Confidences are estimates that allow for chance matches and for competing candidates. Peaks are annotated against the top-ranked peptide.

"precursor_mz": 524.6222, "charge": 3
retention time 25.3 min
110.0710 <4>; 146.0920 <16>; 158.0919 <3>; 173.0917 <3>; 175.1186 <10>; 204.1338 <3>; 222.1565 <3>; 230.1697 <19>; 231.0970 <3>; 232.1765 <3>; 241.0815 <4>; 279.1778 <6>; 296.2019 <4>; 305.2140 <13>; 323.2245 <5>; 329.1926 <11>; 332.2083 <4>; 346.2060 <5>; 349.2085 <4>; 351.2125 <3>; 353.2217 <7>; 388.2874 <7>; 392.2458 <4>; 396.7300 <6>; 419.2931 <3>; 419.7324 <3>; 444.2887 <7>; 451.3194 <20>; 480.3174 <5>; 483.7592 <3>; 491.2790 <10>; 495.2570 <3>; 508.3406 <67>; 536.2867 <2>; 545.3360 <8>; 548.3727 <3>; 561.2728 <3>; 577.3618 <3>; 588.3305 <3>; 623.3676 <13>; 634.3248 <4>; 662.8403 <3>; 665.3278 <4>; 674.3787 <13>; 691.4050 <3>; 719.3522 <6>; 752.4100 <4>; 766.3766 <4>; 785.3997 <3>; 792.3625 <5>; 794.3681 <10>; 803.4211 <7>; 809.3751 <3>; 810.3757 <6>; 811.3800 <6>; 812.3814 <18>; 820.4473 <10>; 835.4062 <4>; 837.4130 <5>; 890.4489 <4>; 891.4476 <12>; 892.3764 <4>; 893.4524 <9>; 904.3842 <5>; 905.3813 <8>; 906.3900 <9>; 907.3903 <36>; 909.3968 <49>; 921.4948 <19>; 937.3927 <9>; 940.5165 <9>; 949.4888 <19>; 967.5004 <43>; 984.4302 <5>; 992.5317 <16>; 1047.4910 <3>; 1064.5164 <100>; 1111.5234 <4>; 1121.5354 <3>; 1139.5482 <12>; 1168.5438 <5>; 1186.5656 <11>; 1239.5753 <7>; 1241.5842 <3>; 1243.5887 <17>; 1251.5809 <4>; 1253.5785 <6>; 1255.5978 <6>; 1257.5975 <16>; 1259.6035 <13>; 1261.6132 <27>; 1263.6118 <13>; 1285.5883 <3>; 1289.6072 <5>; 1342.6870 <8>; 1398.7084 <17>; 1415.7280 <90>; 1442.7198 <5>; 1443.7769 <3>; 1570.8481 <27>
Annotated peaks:
  451.32 y1
  508.34 y2
  623.37 y3
  752.41 y4
  691.41 b3
  346.21 b3^2
  820.45 b4
  949.49 b5
  1064.52 b6
  1121.54 b7
  561.27 b7^2
  545.34 b2-NH3
  674.38 b3-NH3
  803.42 b4-NH3
  1047.49 b6-NH3
  921.49 a5
  305.21 tag ion
Best candidate: [TMTpro]-RTEEEN[Deamidated]GK[TMTpro] (confidence 99%)
Chemical formula: C53[13C]14H112N14[15N]4O24 | Calculated monoisotopic mass: 1570.8448 Da | Error: -0.0 ppm | Explained intensity: 29% | Backbone bonds with an ion: 5 of 7 | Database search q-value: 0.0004 | From protein: Pyridoxal-dependent decarboxylase domain-containing protein 1 (Pdxdc1, Q99K01) | Precursor neutral mass: 1570.845 Da | Residues the ladder does not order: R1-E3

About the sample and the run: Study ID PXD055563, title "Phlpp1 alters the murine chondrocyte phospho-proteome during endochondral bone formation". Sample source (organism): Mus musculus. Sample conditions: material: chondrocytes; extract: total protein (unenriched); fraction: 03. enzyme=trypsin. Spectra from Orbitrap Fusion Lumos.